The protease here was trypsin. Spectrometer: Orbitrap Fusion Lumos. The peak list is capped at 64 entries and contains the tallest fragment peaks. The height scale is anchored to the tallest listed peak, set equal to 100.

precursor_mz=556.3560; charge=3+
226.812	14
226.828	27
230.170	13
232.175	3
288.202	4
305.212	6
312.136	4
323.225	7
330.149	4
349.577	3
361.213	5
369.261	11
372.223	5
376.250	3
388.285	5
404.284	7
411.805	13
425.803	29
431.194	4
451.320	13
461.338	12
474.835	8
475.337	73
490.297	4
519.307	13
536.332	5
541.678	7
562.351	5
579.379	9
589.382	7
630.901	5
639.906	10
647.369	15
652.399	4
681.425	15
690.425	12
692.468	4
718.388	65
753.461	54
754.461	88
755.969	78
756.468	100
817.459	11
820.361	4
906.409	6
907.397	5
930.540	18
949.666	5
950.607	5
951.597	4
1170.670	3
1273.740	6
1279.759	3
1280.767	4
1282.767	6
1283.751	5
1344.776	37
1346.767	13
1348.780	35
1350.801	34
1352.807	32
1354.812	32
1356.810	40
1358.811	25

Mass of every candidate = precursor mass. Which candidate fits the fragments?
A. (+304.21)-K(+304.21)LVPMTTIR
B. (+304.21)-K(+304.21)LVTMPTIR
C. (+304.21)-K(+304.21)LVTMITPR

(+304.21)-K(+304.21)LVPMTTIR, candidate A. Count of matched b and y ions: 12 for A, 10 for B and 7 for C.

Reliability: confident
What each peak is: 288.202 = y2; 490.297 = y4; 718.388 = y6; 817.459 = y7; 930.540 = y8; 369.261 = b1++; 425.803 = b2++; 949.666 = b3; 475.337 = b3++; 589.382 = b5++; 639.906 = b6++; 690.425 = b7++; 372.223 = y3-NH3; 630.901 = b6-H2O++; 681.425 = b7-H2O++; 312.136 = int PMT-H2O; 330.149 = int PMT; 431.194 = int PMTT; 305.212 = intact tag